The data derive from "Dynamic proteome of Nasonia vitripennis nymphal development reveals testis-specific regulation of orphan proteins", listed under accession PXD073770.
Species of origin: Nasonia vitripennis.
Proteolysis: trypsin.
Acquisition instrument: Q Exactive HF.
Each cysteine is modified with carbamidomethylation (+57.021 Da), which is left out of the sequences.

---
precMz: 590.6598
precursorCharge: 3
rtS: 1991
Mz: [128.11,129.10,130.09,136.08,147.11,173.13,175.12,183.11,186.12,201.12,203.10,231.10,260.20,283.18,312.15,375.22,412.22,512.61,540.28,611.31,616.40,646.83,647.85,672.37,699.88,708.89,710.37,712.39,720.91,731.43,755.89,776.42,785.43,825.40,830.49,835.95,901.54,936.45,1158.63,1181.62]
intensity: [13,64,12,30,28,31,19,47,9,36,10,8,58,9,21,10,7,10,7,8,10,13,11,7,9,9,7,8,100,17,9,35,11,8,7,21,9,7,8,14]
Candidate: VTEPGKEQAVDLKDIK [99%]
Theoretical neutral mass: 1768.9571 Da
Precursor mass error: +0.3 ppm
Share of listed intensity explained: 79%
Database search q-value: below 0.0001
Protein match: T-complex protein 1 subunit delta (100118805, A0A7M7G3I7)
Residues: 184-199
Species: Nasonia vitripennis
Precursor neutral mass: 1768.958 Da
Fragment ions: 129.10 = y_1-H2O, 130.09 = y_1-NH3, 147.11 = y_1, 173.13 = a_2, 183.11 = b_2-H2O, 186.12 = internal GK, 201.12 = b_2, 203.10 = internal TE-CO, 231.10 = internal TE, 260.20 = y_2, 283.18 = internal PGK, 312.15 = b_3-H2O, 375.22 = y_3, 412.22 = internal EPGK, 540.28 = internal PGKEQ, 611.31 = internal PGKEQA, 616.40 = y_5, 712.39 = y_13-NH3++, 720.91 = y_13++, 731.43 = y_6, 755.89 = b_14++, 776.42 = y_14-H2O++, 785.43 = y_14++, 830.49 = y_7, 835.95 = y_15++, 901.54 = y_8, 1158.63 = y_10